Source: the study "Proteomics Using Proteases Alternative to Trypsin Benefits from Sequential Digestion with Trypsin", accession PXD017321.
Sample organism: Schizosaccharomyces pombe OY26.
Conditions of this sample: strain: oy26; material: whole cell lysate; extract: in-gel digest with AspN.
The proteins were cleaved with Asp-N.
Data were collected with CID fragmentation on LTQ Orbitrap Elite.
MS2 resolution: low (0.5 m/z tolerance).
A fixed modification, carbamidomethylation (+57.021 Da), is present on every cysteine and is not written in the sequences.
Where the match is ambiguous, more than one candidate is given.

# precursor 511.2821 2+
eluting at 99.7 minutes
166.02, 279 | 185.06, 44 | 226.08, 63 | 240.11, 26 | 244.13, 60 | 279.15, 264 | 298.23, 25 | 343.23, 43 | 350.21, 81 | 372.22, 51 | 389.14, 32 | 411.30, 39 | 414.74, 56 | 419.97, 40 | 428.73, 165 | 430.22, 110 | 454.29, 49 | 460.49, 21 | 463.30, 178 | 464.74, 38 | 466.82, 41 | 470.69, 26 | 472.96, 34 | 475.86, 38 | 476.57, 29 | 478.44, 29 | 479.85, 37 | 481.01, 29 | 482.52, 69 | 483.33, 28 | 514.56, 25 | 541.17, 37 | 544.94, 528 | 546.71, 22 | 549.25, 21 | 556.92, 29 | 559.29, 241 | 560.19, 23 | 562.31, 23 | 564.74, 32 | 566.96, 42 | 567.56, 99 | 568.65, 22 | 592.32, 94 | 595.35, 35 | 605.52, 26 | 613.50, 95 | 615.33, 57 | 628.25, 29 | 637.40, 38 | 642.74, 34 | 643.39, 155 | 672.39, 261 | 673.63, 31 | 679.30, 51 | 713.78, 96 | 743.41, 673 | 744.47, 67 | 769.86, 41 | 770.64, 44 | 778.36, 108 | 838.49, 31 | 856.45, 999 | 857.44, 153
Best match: DKVSELALF
ID confidence: 99%
Molecular formula: C47H76N10O15 | Organism: Schizosaccharomyces pombe | Order taken from the database: D1-K2
Peak annotations: {"856.45": "b8", "743.41": "b7", "166.02": "y1", "279.15": "y2", "672.39": "b6", "559.29": "b5", "463.30": "y4", "428.73": "b8^2+", "857.44": "b8 13C", "430.22": "b4", "778.36": "y7", "592.32": "y5", "350.21": "y3", "744.47": "b7 13C", "226.08": "b2-18", "244.13": "b2", "679.30": "y6", "343.23": "b3", "541.17": "b5-18", "838.49": "b8-18", "560.19": "b5 13C"}